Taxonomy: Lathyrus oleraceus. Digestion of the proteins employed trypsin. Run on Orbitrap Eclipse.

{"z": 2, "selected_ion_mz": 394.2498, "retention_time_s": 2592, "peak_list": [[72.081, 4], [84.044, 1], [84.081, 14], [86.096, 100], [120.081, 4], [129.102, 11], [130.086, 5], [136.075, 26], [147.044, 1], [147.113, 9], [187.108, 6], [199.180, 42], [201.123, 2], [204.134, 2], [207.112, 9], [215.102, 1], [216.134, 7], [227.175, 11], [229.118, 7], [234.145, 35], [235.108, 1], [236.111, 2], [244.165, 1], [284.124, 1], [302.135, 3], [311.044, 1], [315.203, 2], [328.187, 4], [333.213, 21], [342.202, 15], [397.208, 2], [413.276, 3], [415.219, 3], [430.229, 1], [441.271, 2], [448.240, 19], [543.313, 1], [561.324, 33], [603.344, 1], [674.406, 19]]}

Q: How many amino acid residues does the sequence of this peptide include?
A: The peptide is 7 residues long.

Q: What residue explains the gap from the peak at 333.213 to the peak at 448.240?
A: Taking the difference yields 115.027, in agreement with aspartate (D), residue mass 115.027.

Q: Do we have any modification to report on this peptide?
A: Modifications to report: none.

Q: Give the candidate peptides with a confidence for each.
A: ILIDVSK
Confidence: confident, 99%
Lower-ranked matches: none found

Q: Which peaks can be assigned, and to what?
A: 147.11 is y1 | 234.15 is y2 | 333.21 is y3 | 448.24 is y4 | 561.32 is y5 | 674.41 is y6 | 227.18 is b2 | 129.10 is y1-H2O | 130.09 is y1-NH3 | 216.13 is y2-H2O | 315.20 is y3-H2O | 430.23 is y4-H2O | 543.31 is y5-H2O | 199.18 is a2 | 187.11 is int. VS | 201.12 is int. ID-CO | 215.10 is int. DV | 229.12 is int. ID | 284.12 is int. DVS-H2O | 302.14 is int. DVS | 328.19 is int. IDV | 342.20 is int. LID | 415.22 is int. IDVS | 441.27 is int. LIDV | 72.08 is Imm-V | 84.08 is Imm-K-NH3 | 86.10 is Imm-L/I

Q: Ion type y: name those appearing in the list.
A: y1, y2, y3, y4, y5 and y6.

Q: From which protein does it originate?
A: (S)-2-hydroxy-acid oxidase (KIW84_010118, A0A9D5B9C1, Pisum sativum), residues 51 to 57 (shared; other genes: 6).

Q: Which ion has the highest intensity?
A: m/z 86.096 is due to Imm-L/I, that is, the immonium ion of leucine or isoleucine.